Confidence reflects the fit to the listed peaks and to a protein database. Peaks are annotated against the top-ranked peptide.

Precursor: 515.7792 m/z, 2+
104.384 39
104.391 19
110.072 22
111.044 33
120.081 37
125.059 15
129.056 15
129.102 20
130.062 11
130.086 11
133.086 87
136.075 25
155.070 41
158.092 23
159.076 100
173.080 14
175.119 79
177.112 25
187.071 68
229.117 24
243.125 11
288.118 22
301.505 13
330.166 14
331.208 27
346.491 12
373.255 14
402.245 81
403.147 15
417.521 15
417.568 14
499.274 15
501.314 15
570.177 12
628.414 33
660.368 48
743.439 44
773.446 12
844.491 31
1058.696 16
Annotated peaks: y1-NH3 (158.09), a2 (159.08), y1 (175.12), b2 (187.07), internal DL (229.12), b3 (288.12), internal TDL (330.17), y3 (331.21), y4 (402.25), b4 (403.15), y6 (628.41), y7 (743.44), y8 (844.49)
Peptide: DATDLLAGVR
Certainty: 99%
Alternatives: none
PTMs: none
Molecular formula: C43H75N13O16
Calculated mass: 1029.5455 Da
Matched intensity: 48%
Protein: Methyl-accepting chemotaxis protein signaling domain protein (L490_2375, A0ABR4R8L1)
Residues: 122-131
Order taken from the database: D1-A2, G8-V9

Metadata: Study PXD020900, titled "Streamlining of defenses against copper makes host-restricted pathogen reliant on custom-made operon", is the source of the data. The sample originates from Bordetella bronchiseptica. Experimental condition: material: cells; medium: Stainer-Scholte medium. Protease for the digest: trypsin. MS/MS acquired on Q Exactive.